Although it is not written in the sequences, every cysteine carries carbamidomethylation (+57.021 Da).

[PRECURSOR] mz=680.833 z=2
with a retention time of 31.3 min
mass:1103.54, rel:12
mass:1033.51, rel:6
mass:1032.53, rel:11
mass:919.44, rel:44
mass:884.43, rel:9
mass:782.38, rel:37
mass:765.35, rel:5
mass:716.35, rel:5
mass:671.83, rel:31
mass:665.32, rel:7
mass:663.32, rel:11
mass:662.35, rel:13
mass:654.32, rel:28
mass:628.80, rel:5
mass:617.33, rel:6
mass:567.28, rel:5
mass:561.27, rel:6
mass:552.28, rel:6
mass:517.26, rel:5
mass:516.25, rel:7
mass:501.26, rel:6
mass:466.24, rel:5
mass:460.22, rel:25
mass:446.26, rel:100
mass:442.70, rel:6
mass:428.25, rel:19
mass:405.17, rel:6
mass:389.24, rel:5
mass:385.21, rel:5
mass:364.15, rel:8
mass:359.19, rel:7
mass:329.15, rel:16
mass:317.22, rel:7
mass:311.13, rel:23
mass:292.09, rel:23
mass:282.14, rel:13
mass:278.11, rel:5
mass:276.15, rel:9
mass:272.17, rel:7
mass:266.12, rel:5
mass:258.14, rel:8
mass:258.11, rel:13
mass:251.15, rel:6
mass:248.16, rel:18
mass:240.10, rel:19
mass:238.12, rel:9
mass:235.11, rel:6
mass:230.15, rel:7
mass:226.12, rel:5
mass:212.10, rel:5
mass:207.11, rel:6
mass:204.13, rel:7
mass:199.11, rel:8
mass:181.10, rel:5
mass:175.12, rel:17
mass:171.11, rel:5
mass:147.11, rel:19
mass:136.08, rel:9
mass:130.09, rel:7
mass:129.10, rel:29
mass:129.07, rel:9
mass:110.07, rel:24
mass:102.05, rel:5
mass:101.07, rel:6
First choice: EQALHQSTYQR
Reliability: 99%
Modified residues: none; Intensity explained: 44%; Cleavages seen: 8 of 10; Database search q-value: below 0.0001
Peak labels:
mass:1103.54, rel:12, id:y9
mass:1033.51, rel:6, id:n/a
mass:1032.53, rel:11, id:y8
mass:919.44, rel:44, id:y7
mass:884.43, rel:9, id:n/a
mass:782.38, rel:37, id:y6
mass:765.35, rel:5, id:y6-NH3
mass:716.35, rel:5, id:n/a
mass:671.83, rel:31, id:parent-H2O 2+
mass:665.32, rel:7, id:n/a
mass:663.32, rel:11, id:n/a
mass:662.35, rel:13, id:n/a
mass:654.32, rel:28, id:y5
mass:628.80, rel:5, id:n/a
mass:617.33, rel:6, id:n/a
mass:567.28, rel:5, id:y4
mass:561.27, rel:6, id:b5-H2O
mass:552.28, rel:6, id:y9 2+
mass:517.26, rel:5, id:n/a
mass:516.25, rel:7, id:n/a
mass:501.26, rel:6, id:n/a
mass:466.24, rel:5, id:y3
mass:460.22, rel:25, id:y7 2+
mass:446.26, rel:100, id:n/a
mass:442.70, rel:6, id:n/a
mass:428.25, rel:19, id:n/a
mass:405.17, rel:6, id:n/a
mass:389.24, rel:5, id:n/a
mass:385.21, rel:5, id:n/a
mass:364.15, rel:8, id:n/a
mass:359.19, rel:7, id:n/a
mass:329.15, rel:16, id:b3
mass:317.22, rel:7, id:n/a
mass:311.13, rel:23, id:b3-H2O
mass:292.09, rel:23, id:n/a
mass:282.14, rel:13, id:n/a
mass:278.11, rel:5, id:n/a
mass:276.15, rel:9, id:n/a
mass:272.17, rel:7, id:n/a
mass:266.12, rel:5, id:HQ internal
mass:258.14, rel:8, id:n/a
mass:258.11, rel:13, id:b2
mass:251.15, rel:6, id:LH internal
mass:248.16, rel:18, id:n/a
mass:240.10, rel:19, id:b2-H2O
mass:238.12, rel:9, id:n/a
mass:235.11, rel:6, id:n/a
mass:230.15, rel:7, id:n/a
mass:226.12, rel:5, id:n/a
mass:212.10, rel:5, id:n/a
mass:207.11, rel:6, id:n/a
mass:204.13, rel:7, id:n/a
mass:199.11, rel:8, id:n/a
mass:181.10, rel:5, id:n/a
mass:175.12, rel:17, id:y1
mass:171.11, rel:5, id:n/a
mass:147.11, rel:19, id:n/a
mass:136.08, rel:9, id:imm Y
mass:130.09, rel:7, id:n/a
mass:129.10, rel:29, id:n/a
mass:129.07, rel:9, id:n/a
mass:110.07, rel:24, id:imm H
mass:102.05, rel:5, id:a1
mass:101.07, rel:6, id:imm Q

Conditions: The biological material was derived from Mus musculus. Sample details: genotype: wild type. The proteins underwent trypsin digestion. Instrument: Q Exactive Plus; fragmentation: HCD.